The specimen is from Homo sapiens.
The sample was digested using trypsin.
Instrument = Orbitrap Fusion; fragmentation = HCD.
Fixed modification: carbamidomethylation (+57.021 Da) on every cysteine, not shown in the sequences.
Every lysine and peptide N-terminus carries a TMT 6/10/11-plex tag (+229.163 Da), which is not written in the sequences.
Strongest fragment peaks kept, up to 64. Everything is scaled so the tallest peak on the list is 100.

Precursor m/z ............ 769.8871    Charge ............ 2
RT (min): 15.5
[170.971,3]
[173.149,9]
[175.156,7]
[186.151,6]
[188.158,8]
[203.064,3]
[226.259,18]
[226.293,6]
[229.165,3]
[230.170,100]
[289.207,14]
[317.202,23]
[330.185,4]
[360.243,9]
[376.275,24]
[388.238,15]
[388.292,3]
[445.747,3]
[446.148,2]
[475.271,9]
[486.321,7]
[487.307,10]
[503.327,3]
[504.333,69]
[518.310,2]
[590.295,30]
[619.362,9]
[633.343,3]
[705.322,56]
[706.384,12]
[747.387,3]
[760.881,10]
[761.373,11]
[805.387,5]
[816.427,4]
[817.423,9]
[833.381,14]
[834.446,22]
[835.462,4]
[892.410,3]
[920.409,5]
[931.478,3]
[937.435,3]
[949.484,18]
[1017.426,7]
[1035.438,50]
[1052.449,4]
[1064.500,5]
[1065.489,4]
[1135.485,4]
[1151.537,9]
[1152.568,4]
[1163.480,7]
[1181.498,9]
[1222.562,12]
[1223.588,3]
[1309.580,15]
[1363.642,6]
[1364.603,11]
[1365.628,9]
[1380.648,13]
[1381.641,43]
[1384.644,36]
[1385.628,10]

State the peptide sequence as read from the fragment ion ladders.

Neutral precursor mass: 1537.760 Da, from m/z 769.8871 at charge 2+.

y series from the C-terminal end, starting value H2O + H+ (19.018):
y1 376.275: +357.257 = K(+229.16)
y2 504.333: +128.058 = Q
y3 619.362: +115.029 = D
y4 706.384: +87.022 = S
y5 834.446: +128.062 = Q
y6 949.484: +115.038 = D
y7 1064.500: +115.016 = D
y8 1151.537: +87.037 = S
y9 1222.562: +71.025 = A
Subtract the last y ion from the whole peptide (MH+): 316.20 = S with the terminal +229.16

b ions: N-terminus first, starting mass one proton (1.007):
b1 317.202: +316.195 = S with the terminal +229.16
b2 388.238: +71.036 = A
b3 475.271: +87.033 = S
b4 590.295: +115.024 = D
b5 705.322: +115.027 = D
b6 833.381: +128.059 = Q
b7 920.409: +87.028 = S
b8 1035.438: +115.029 = D
b9 1163.480: +128.042 = Q
Last b ion to whole peptide (MH+, less water): 357.28 = K(+229.16)

The peptide comes out as SASDDQSDQK, calculated mass 1537.763 Da.

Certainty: firm
Peak identities: 203.064: internal SD | 230.170: whole tag | 289.207: a1 | 317.202: b1 | 360.243: a2 | 376.275: y1 | 388.238: b2 | 446.148: internal SDDQ | 475.271: b3 | 486.321: y2-H2O | 487.307: y2-NH3 | 504.333: y2 | 590.295: b4 | 619.362: y3 | 705.322: b5 | 706.384: y4 | 760.881: prec-H2O²⁺ | 761.373: prec-NH3²⁺ | 805.387: a6 | 816.427: y5-H2O | 817.423: y5-NH3 | 833.381: b6 | 834.446: y5 | 920.409: b7 | 931.478: y6-H2O | 949.484: y6 | 1017.426: b8-H2O | 1035.438: b8 | 1064.500: y7 | 1151.537: y8 | 1163.480: b9 | 1222.562: y9